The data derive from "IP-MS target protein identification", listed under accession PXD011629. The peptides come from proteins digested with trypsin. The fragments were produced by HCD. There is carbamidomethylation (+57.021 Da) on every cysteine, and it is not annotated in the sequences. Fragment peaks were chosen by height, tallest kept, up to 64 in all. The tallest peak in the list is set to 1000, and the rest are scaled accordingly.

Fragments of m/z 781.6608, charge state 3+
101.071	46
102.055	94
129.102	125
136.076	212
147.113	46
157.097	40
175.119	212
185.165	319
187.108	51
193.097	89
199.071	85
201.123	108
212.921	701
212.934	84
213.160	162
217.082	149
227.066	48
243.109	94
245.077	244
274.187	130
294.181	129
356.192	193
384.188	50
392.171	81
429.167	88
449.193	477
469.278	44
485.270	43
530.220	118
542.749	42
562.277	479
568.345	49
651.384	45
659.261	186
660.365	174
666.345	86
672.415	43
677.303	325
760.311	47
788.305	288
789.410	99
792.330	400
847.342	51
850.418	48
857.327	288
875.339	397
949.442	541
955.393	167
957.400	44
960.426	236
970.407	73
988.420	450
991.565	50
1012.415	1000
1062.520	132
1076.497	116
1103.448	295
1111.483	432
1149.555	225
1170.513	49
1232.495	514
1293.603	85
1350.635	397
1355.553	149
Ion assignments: 175.119 y1 +R | 392.171 y3 +GC | 449.193 y4 +G | 562.277 y5 +I | 677.303 y6 +D | 792.330 y7 +D | 955.393 y8 +Y | 1012.415 y9 +G | 1111.483 y10 +V | 1355.553 y12 +N(deam)E | 530.220 b4 | 659.261 b5 +E | 788.305 b6 +E | 875.339 b7 +S | 988.420 b8 +L | 1103.448 b9 +N(deam) | 1232.495 b10 +E | 857.327 b7-18 | 429.167 b7-18(2+) | 970.407 b8-18 | 760.311 a6 | 847.342 a7 | 960.426 a8 | 129.102 int. VG-28 | 157.097 int. VG | 199.071 int. ES-18 | 201.123 int. SL | 217.082 int. ES | 227.066 int. ED-18 | 245.077 int. ED | 102.055 Imm-E | 136.076 Imm-Y
Best candidate: REDEEESLN(deam)EVGYDDIGGCR
How sure: 0.99
Calculated monoisotopic mass: 2341.9605 Da
Precursor mass error: +0.0 ppm
Explained intensity: 64%
Backbone bonds with an ion: 15 of 19
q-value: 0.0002
Species: Homo sapiens
Precursor neutral mass: 2341.961 Da